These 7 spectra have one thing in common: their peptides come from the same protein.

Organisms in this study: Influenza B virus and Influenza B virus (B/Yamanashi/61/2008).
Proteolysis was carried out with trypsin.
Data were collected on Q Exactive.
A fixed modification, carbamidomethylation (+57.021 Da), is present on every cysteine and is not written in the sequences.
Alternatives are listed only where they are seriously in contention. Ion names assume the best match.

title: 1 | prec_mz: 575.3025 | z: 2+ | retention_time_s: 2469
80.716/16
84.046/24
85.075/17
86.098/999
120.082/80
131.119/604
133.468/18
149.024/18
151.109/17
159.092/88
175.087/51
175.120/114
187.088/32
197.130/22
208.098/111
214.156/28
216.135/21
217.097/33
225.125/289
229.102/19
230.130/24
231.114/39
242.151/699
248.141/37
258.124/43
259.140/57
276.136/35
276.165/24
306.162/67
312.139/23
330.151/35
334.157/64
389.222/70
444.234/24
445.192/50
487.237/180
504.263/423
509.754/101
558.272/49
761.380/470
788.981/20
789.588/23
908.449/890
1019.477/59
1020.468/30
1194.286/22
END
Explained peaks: [(175.120, "y1 +R"), (276.165, "y2 +T"), (504.263, "y4 +PM"), (761.380, "y6 +WA"), (908.449, "y7 +F"), (242.151, "b2 +LQ"), (389.222, "b3 +F"), (259.140, "y2-NH3"), (487.237, "y4-NH3"), (1019.477, "y8-NH3"), (509.754, "y8-H2O++"), (225.125, "b2-NH3"), (558.272, "b4-NH3"), (214.156, "a2"), (229.102, "int(PM)"), (230.130, "int(WA-CO)"), (248.141, "int(QF-CO)"), (258.124, "int(WA)"), (276.136, "int(QF)"), (306.162, "int(FW-CO)"), (312.139, "int(PMT-H2O)"), (330.151, "int(PMT)"), (334.157, "int(FW)"), (84.046, "imm Q-NH3"), (86.098, "imm L/I"), (120.082, "imm F"), (159.092, "imm W")]
Suggested sequence: LQFWAPMTR (0.99)

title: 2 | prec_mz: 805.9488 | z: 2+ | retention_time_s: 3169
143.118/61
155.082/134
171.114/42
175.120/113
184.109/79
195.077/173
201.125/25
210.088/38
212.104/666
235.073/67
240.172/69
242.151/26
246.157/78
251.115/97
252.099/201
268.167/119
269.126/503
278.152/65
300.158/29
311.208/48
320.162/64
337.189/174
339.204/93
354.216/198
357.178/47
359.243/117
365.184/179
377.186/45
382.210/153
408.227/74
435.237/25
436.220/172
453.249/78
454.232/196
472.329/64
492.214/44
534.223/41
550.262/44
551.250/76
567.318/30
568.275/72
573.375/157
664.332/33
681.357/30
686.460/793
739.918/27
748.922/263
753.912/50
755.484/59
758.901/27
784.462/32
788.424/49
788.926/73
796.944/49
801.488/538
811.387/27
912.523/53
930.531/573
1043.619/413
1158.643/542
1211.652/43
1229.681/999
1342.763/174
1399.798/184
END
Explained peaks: [(175.120, "y1 +R"), (246.157, "y2 +A"), (359.243, "y3 +L"), (472.329, "y4 +L"), (573.375, "y5 +T"), (686.460, "y6 +L"), (801.488, "y7 +D"), (930.531, "y8 +E"), (1043.619, "y9 +I"), (1158.643, "y10 +D"), (1229.681, "y11 +A"), (1342.763, "y12 +I"), (1399.798, "y13 +G"), (748.922, "y14++ +P"), (212.104, "b2 +NP"), (269.126, "b3 +G"), (382.210, "b4 +I"), (453.249, "b5 +A"), (568.275, "b6 +D"), (681.357, "b7 +I"), (784.462, "y7-NH3"), (912.523, "y8-H2O"), (739.918, "y14-H2O++"), (195.077, "b2-NH3"), (251.115, "b3-H2O"), (252.099, "b3-NH3"), (365.184, "b4-NH3"), (435.237, "b5-H2O"), (436.220, "b5-NH3"), (550.262, "b6-H2O"), (551.250, "b6-NH3"), (664.332, "b7-NH3"), (184.109, "a2"), (354.216, "a4"), (796.944, "precursor-H2O++"), (143.118, "int(GI-CO)"), (155.082, "int(PG)"), (171.114, "int(GI)"), (242.151, "int(GIA)"), (268.167, "int(PGI)"), (300.158, "int(IAD)"), (339.204, "int(PGIA)"), (357.178, "int(GIAD)"), (454.232, "int(PGIAD)"), (567.318, "int(PGIADI)")]
Suggested sequence: NPGIADIEDLTLLAR (0.99)

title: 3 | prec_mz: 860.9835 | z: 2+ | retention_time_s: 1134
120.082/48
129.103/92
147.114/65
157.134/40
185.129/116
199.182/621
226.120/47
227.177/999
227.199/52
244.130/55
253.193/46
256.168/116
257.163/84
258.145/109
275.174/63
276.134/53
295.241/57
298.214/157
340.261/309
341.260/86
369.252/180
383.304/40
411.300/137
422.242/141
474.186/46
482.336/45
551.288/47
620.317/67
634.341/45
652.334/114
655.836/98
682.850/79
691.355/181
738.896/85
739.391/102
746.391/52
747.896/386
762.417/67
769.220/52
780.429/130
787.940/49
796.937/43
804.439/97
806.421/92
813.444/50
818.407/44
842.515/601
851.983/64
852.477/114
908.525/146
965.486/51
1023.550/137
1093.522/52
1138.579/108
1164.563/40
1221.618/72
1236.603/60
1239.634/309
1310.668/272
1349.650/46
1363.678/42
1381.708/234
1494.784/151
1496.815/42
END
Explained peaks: [(147.114, "y1 +K"), (275.174, "y2 +Q"), (422.242, "y3 +F"), (551.288, "y4 +E"), (652.334, "y5 +T"), (780.429, "y6 +K"), (908.525, "y7 +K"), (1023.550, "y8 +D"), (1138.579, "y9 +D"), (1239.634, "y10 +T"), (620.317, "y10++"), (1310.668, "y11 +A"), (655.836, "y11++"), (1381.708, "y12 +A"), (691.355, "y12++"), (1494.784, "y13 +L"), (747.896, "y13++"), (804.439, "y14++ +L"), (227.177, "b2 +IL"), (340.261, "b3 +L"), (411.300, "b4 +A"), (482.336, "b5 +A"), (813.444, "b8 +TDD"), (129.103, "y1-H2O"), (257.163, "y2-H2O"), (258.145, "y2-NH3"), (762.417, "y6-H2O"), (1221.618, "y10-H2O"), (738.896, "y13-H2O++"), (739.391, "y13-NH3++"), (199.182, "a2"), (383.304, "a4"), (851.983, "precursor-H2O++"), (852.477, "precursor-NH3++"), (157.134, "int(LA-CO)"), (185.129, "int(LA)"), (244.130, "int(DK)"), (256.168, "int(LAA)"), (276.134, "int(FQ)"), (298.214, "int(LLA)"), (369.252, "int(LLAA)"), (120.082, "imm F")]
Suggested sequence: ILLAATDDKKTEFQK (0.99)

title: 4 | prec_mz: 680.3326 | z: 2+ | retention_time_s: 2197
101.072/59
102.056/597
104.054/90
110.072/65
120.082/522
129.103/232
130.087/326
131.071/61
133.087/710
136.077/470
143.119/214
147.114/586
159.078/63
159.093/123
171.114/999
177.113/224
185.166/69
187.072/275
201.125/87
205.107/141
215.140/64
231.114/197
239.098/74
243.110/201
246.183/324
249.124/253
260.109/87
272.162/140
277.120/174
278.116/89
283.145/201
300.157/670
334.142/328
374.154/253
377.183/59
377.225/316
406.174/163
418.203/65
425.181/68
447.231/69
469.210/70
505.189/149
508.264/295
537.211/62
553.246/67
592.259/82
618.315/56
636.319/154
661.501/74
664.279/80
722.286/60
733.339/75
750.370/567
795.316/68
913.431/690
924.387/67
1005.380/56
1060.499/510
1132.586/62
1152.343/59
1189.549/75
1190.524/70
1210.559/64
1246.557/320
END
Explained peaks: [(147.114, "y1 +K"), (246.183, "y2 +V"), (377.225, "y3 +M"), (508.264, "y4 +M"), (636.319, "y5 +Q"), (750.370, "y6 +N"), (913.431, "y7 +Y"), (1060.499, "y8 +F"), (1189.549, "y9 +E"), (1246.557, "y10 +G"), (171.114, "b2 +LG"), (300.157, "b3 +E"), (447.231, "b4 +F"), (129.103, "y1-H2O"), (130.087, "y1-NH3"), (733.339, "y6-NH3"), (143.119, "a2"), (272.162, "a3"), (159.078, "int(GE-CO)"), (187.072, "int(GE)"), (243.110, "int(NQ)"), (249.124, "int(EF-CO)"), (260.109, "int(QM)"), (277.120, "int(EF)"), (278.116, "int(YN)"), (334.142, "int(GEF)"), (374.154, "int(NQM)"), (406.174, "int(YNQ)"), (425.181, "int(FYN)"), (505.189, "int(NQMM)"), (553.246, "int(FYNQ)"), (101.072, "imm Q"), (102.056, "imm E"), (104.054, "imm M"), (120.082, "imm F"), (136.077, "imm Y")]
Suggested sequence: LGEFYNQMMVK (0.99)

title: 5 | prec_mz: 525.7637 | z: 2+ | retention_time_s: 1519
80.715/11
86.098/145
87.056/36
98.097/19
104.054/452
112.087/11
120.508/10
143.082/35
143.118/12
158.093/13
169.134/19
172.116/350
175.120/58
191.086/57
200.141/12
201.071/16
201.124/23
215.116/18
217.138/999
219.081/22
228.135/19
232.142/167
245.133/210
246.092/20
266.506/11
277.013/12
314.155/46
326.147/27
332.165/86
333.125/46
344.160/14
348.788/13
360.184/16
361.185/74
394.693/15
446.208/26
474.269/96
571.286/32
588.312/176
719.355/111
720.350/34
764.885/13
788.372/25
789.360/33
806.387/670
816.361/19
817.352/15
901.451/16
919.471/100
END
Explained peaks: [(175.120, "y1 +R"), (232.142, "y2 +G"), (361.185, "y3 +E"), (474.269, "y4 +I"), (588.312, "y5 +N"), (719.355, "y6 +M"), (360.184, "y6++"), (806.387, "y7 +S"), (919.471, "y8 +L"), (245.133, "b2 +ML"), (332.165, "b3 +S"), (158.093, "y1-NH3"), (215.116, "y2-NH3"), (344.160, "y3-NH3"), (571.286, "y5-NH3"), (788.372, "y7-H2O"), (789.360, "y7-NH3"), (394.693, "y7-H2O++"), (314.155, "b3-H2O"), (217.138, "a2"), (191.086, "int(SM-CO)"), (200.141, "int(NI-CO)"), (201.071, "int(SM-H2O)"), (201.124, "int(LS)"), (219.081, "int(SM)"), (228.135, "int(NI)"), (246.092, "int(MN)"), (333.125, "int(SMN)"), (446.208, "int(LSMN)"), (86.098, "imm L/I"), (87.056, "imm N"), (104.054, "imm M"), (112.087, "imm R-NH3")]
Suggested sequence: MLSMNIEGR (0.99)

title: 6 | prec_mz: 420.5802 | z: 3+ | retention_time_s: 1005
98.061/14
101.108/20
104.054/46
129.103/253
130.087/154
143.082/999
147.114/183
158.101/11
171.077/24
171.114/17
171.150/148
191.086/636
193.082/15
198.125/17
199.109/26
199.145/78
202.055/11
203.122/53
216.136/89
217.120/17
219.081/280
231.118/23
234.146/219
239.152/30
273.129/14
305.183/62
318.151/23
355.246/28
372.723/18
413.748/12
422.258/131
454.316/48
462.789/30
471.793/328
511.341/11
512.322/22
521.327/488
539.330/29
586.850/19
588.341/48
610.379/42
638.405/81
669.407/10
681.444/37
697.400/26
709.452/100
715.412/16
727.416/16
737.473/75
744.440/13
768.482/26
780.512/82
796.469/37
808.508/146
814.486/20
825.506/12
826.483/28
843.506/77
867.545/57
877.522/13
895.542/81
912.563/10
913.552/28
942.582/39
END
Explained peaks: [(147.114, "y1 +K"), (234.146, "y2 +S"), (305.183, "y3 +A"), (588.341, "y6 +PSV"), (744.440, "y7 +R"), (372.723, "y7++"), (843.506, "y8 +V"), (422.258, "y8++"), (942.582, "y9 +V"), (471.793, "y9++"), (521.327, "y10++ +V"), (586.850, "y11++ +M"), (219.081, "b2 +SM"), (318.151, "b3 +V"), (129.103, "y1-H2O"), (130.087, "y1-NH3"), (216.136, "y2-H2O"), (217.120, "y2-NH3"), (727.416, "y7-NH3"), (825.506, "y8-H2O"), (826.483, "y8-NH3"), (413.748, "y8-NH3++"), (462.789, "y9-H2O++"), (512.322, "y10-H2O++"), (191.086, "a2"), (171.114, "int(VA)"), (171.150, "int(VV-CO)"), (199.145, "int(VV)"), (203.122, "int(MV-CO)"), (231.118, "int(MV)"), (355.246, "int(VVR)"), (454.316, "int(VVVR)"), (101.108, "imm K"), (104.054, "imm M")]
Suggested sequence: SMVVVRPSVASK (0.99)

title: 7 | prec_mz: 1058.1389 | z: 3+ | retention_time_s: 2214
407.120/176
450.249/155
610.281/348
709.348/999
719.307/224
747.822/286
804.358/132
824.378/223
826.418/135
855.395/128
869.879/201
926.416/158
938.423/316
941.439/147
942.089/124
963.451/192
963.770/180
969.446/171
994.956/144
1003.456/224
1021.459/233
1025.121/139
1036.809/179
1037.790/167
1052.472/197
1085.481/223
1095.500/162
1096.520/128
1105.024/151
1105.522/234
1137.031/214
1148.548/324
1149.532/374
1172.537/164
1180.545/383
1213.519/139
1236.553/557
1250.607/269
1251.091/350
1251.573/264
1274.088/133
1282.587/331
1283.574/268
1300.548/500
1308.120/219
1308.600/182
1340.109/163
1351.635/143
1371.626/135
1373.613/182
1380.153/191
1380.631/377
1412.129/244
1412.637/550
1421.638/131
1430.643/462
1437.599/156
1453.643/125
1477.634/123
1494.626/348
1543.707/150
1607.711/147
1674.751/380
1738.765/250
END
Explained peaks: [(450.249, "y3 +FQR"), (610.281, "y4 +C"), (709.348, "y5 +V"), (824.378, "y6 +D"), (938.423, "y7 +N"), (1213.519, "y9 +QM[Oxidation]"), (1300.548, "y10 +S"), (1437.599, "y11 +H"), (719.307, "y11++"), (1494.626, "y12 +G"), (747.822, "y12++"), (1607.711, "y13 +I"), (804.358, "y13++"), (1738.765, "y14 +M"), (869.879, "y14++"), (926.416, "y15++ +I"), (994.956, "y16++ +H"), (1137.031, "y19++ +GLN"), (1180.545, "y20++ +S"), (1282.587, "y22++ +GF"), (1340.109, "y23++ +D"), (1412.129, "y25++ +GS"), (1021.459, "y8-CH4SO"), (1236.553, "y10-CH4SO"), (1373.613, "y11-CH4SO"), (1543.707, "y13-CH4SO"), (1674.751, "y14-CH4SO"), (1105.024, "y19-CH4SO++"), (1148.548, "y20-CH4SO++"), (1274.088, "y22-NH3++"), (1052.472, "precursor-NH3+++"), (1105.522, "y19-CH4SO++ iso1"), (1412.637, "y25++ iso1")]
Suggested sequence: TTM[Oxidation]GSDGFSGLNHIMIGHSQM[Oxidation]NDVCFQR (0.99)

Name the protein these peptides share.
Nucleoprotein (NP, A0A6G9JWQ2, Influenza B).

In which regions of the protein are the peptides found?
LGEFYNQMMVK (86-96), ILLAATDDKKTEFQK (117-131), TTMGSDGFSGLNHIMIGHSQMNDVCFQR (184-211), NPGIADIEDLTLLAR (305-319), SMVVVRPSVASK (320-331), LQFWAPMTR (439-447), MLSMNIEGR (484-492).

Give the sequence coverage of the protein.
In residues: 99 of 560, or 18%.